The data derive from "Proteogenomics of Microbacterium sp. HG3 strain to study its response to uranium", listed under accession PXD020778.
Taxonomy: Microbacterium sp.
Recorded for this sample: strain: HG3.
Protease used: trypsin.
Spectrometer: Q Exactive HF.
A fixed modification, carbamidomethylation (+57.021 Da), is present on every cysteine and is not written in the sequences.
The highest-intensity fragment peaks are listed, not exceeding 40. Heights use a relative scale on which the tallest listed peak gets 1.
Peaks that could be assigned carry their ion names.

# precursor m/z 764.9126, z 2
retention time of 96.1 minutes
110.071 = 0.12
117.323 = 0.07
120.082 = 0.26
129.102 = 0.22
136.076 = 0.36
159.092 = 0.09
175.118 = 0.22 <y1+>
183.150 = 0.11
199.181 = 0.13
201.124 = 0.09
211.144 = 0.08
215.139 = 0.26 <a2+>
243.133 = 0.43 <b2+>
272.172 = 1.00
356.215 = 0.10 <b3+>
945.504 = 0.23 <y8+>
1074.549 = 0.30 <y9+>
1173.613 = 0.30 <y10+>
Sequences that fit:
1. ELIVETALEQIDR [0.90]
Calculated monoisotopic mass: 1527.8144 Da
Bonds covered: 5 of 12
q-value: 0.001
Observed mass: 1527.811 Da
Residues whose order the peaks leave open: E1-L2, T6-D12